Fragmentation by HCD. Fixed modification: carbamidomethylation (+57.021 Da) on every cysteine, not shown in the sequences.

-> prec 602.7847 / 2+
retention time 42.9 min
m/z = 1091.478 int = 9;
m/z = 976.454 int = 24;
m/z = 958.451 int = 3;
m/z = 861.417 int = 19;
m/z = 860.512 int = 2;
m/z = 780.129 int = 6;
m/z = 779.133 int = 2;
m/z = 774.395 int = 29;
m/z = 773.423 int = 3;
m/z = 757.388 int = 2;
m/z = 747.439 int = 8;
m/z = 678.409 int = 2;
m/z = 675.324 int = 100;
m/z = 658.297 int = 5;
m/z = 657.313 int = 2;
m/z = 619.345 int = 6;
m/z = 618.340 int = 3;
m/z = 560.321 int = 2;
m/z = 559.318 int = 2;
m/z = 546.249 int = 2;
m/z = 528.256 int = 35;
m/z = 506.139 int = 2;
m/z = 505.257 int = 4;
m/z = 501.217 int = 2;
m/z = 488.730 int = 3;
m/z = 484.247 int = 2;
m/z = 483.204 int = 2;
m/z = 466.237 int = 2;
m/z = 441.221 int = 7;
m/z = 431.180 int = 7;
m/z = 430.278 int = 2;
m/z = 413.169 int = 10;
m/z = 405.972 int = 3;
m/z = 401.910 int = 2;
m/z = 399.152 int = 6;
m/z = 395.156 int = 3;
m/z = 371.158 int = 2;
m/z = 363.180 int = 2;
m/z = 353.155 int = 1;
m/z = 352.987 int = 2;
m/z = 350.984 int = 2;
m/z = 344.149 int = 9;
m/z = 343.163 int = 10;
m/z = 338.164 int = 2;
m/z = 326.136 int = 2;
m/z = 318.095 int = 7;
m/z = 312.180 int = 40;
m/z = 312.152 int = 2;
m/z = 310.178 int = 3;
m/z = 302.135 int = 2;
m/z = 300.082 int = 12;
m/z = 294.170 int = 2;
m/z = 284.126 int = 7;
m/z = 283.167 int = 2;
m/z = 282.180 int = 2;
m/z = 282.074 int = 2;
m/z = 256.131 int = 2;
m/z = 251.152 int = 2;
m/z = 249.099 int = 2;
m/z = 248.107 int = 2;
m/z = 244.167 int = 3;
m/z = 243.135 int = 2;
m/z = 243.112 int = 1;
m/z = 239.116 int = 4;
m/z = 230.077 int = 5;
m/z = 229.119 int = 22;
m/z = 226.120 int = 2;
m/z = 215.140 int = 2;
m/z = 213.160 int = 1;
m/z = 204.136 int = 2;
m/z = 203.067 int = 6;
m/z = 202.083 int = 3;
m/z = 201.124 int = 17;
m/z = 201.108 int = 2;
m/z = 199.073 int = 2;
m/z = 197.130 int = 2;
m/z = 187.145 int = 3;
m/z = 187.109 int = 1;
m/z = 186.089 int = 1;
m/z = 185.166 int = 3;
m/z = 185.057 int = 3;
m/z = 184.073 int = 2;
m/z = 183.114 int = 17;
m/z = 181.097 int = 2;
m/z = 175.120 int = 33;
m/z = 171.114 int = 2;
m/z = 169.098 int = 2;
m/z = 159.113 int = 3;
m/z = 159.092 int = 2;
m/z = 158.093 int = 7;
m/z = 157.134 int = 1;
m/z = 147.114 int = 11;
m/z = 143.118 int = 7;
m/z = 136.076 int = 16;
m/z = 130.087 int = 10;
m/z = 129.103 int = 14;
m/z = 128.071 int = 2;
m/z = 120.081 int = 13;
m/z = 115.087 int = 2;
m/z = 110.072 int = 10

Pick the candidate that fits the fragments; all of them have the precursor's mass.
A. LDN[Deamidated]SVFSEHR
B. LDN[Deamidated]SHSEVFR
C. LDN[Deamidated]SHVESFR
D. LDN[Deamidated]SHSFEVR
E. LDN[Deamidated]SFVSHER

A
Count the b and y ions that match: 15 for A, 10 for B, 10 for C, 10 for D and 12 for E.

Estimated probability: 99%
Peak annotations: {"y_1": 175.120, "y_2": 312.180, "y_3": 441.221, "y_4": 528.256, "y_5": 675.324, "y_5^2+": 338.164, "y_6": 774.395, "y_7": 861.417, "y_8": 976.454, "y_8^2+": 488.730, "y_9": 1091.478, "y_9^2+": 546.249, "b_2": 229.119, "b_3": 344.149, "b_4": 431.180, "y_1-NH3": 158.093, "y_2-H2O": 294.170, "y_5-H2O": 657.313, "y_5-NH3": 658.297, "y_8-H2O": 958.451, "b_3-H2O": 326.136, "b_4-H2O": 413.169, "a_2": 201.124, "internal SV-CO": 159.113, "internal SV-H2O": 169.098, "internal N[Deamidated]S-H2O": 185.057, "internal SV": 187.109, "internal N[Deamidated]S": 203.067, "internal N[Deamidated]SV-H2O": 284.126, "internal DN[Deamidated]S-H2O": 300.082, "internal N[Deamidated]SV": 302.135, "internal DN[Deamidated]S": 318.095, "immonium H": 110.072, "immonium F": 120.081}